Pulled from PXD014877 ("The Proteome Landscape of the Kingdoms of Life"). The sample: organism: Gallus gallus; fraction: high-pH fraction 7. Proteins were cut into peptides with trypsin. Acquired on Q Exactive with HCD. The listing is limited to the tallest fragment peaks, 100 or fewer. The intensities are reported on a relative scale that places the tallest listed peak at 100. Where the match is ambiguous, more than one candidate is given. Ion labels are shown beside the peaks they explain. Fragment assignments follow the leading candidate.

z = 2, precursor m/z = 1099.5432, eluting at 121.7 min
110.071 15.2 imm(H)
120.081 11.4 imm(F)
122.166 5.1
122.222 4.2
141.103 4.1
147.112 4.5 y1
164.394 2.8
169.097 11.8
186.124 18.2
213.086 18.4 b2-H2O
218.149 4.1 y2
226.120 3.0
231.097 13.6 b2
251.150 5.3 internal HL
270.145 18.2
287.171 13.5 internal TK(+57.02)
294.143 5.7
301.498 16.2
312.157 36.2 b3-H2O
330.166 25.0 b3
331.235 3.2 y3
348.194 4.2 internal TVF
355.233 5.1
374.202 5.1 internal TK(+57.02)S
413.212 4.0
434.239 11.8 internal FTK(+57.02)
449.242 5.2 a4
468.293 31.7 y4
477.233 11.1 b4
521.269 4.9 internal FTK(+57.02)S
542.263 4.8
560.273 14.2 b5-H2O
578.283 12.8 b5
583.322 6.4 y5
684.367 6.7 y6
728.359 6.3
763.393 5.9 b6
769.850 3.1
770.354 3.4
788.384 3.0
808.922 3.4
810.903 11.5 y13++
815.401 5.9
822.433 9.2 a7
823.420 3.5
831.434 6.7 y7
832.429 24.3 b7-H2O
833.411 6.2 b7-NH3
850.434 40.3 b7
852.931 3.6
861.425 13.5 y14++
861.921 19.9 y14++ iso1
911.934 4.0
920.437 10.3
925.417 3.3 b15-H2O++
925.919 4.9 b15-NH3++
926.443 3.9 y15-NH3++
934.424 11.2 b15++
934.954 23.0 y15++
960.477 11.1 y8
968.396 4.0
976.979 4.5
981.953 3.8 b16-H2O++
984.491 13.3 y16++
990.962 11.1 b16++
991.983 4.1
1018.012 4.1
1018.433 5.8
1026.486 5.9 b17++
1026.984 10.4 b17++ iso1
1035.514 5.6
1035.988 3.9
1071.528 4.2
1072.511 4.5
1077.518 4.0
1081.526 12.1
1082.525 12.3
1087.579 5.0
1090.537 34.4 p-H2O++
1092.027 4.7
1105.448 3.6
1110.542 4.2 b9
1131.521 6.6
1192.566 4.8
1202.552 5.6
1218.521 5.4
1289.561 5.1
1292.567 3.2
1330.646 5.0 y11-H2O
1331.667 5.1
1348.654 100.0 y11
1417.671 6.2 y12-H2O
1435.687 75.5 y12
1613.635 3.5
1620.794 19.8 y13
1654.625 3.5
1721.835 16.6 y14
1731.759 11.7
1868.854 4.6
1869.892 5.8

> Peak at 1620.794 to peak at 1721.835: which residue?
A gap of 101.041 fits threonine (T), residue mass 101.048.

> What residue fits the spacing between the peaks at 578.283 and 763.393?
The interval measures 185.110 and matches lysine (K) with carbamidomethylation, residue mass 185.116.

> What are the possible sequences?
ETVFTK(+57.02)SPYQEFTDHLAK
Assignment confidence: very likely, 90%